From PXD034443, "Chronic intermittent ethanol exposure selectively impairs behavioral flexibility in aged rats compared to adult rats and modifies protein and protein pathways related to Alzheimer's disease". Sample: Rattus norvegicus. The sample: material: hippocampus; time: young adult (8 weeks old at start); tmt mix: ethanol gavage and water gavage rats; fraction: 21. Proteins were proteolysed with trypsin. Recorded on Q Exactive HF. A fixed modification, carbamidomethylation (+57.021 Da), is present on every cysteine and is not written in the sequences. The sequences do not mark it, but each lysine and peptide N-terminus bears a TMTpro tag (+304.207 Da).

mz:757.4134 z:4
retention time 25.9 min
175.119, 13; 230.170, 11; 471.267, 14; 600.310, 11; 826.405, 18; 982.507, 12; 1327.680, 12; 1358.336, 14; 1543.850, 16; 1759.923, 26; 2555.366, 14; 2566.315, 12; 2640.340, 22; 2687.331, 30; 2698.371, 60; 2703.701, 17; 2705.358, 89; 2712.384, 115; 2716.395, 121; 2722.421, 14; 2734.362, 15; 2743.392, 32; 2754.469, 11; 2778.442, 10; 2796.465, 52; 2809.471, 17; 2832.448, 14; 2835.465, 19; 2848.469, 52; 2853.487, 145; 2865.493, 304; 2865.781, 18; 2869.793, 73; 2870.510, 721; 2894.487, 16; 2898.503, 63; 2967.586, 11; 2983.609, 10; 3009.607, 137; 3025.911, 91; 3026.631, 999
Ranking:
1. SANKEESEKERPEEQAPR: 90%
Modifications: only the fixed ones
Chemical formula: C109[13C]21H215N31[15N]6O44
Precursor mass error: -0.2 ppm
Intensity explained: 32%
Backbone bonds with an ion: 7 of 17
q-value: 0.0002
Protein: Ryanodine receptor 2 (Ryr2, B0LPN4)
Location: 4203-4220
Assigned peaks: 3026.631 parent, 1759.923 y12, 826.405 y7, 1543.850 y10, 471.267 y4, 175.119 y1, 982.507 y8, 600.310 y5